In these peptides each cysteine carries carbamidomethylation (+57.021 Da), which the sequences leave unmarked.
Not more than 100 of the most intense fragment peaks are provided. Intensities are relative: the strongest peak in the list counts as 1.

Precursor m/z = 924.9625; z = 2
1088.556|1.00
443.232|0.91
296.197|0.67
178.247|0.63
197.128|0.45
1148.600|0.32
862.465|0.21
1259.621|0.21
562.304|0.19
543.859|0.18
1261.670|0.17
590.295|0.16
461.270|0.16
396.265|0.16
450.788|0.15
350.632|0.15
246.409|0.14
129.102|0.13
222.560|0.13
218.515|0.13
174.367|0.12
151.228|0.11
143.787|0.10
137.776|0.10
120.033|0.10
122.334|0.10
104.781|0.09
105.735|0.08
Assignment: [+26.0157]-IGVM[+15.9949]FGNPETTTGGNALK
Confidence in the match: 0.40
Measured neutral mass: 1847.910 Da
What each peak is: {"129.10": "y1-18", "197.13": "b2", "296.20": "b3", "443.23": "b4", "562.30": "a5", "590.30": "b5", "862.47": "y9", "1088.56": "y11", "1259.62": "y13"}

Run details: The biological material was derived from Prevotella intermedia ATCC 25611 = DSM 20706. The sample: strain: ATCC 25611. For digestion, trypsin was used. Spectra from Orbitrap Fusion Lumos.